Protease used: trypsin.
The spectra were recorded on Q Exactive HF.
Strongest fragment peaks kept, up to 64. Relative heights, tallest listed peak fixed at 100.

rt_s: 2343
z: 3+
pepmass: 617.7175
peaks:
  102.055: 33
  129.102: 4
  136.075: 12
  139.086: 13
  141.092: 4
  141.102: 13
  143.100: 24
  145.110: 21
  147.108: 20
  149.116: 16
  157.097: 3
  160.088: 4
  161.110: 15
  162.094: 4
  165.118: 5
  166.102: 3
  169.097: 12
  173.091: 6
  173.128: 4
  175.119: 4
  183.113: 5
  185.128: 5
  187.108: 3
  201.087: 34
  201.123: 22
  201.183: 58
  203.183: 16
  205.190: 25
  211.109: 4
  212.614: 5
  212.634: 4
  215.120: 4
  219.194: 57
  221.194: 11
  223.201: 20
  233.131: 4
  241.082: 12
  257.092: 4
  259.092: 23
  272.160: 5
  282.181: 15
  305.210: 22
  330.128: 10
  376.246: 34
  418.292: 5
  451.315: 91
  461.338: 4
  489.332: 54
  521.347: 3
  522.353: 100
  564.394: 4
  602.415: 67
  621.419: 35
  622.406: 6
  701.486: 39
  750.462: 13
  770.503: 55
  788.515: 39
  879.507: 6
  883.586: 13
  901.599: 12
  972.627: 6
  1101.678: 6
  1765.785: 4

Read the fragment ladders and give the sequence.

The neutral mass of the precursor (m/z 617.7175, 3+) is 1850.131 Da.

The y series goes from the C-terminus, and its starting value is water plus a proton (19.018):
y1 451.315: +432.297 = K(+304.21)
y2 522.353: +71.038 = A
y3 621.419: +99.066 = V
y4 750.462: +129.043 = E
y5 879.507: +129.045 = E
Delta mass, final y ion to intact peptide (MH+): 971.63 = unidentified residues

For the b series, read from the N-terminus and start from a proton (1.007):
b1 376.246: +375.239 = A with the terminal +304.21
b2 489.332: +113.086 = L/I
b3 602.415: +113.083 = L/I
b4 701.486: +99.071 = V
b5 788.515: +87.029 = S
b6 901.599: +113.084 = L/I
b7 972.627: +71.028 = A
b8 1101.678: +129.051 = E

The spectrum matches [iTRAQ8plex]-ALLVSLAEEVAK[iTRAQ8plex], whose calculated mass is 1850.134 Da. The mass differences alone cannot distinguish L from I.

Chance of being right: 0.99
Peak annotations: {"102.055": "imm. E", "169.097": "int VS-H2O", "173.091": "int AE-CO", "173.128": "int SL-CO", "183.113": "int SL-H2O", "185.128": "int LA", "187.108": "int VS", "201.087": "int AE", "201.123": "int SL", "241.082": "int EE-H2O", "259.092": "int EE", "272.160": "int SLA", "305.210": "whole tag", "330.128": "int AEE", "376.246": "b1", "451.315": "y1", "461.338": "a2", "489.332": "b2", "522.353": "y2", "602.415": "b3", "621.419": "y3", "701.486": "b4", "750.462": "y4", "770.503": "b5-H2O", "788.515": "b5", "879.507": "y5", "883.586": "b6-H2O", "901.599": "b6", "972.627": "b7", "1101.678": "b8"}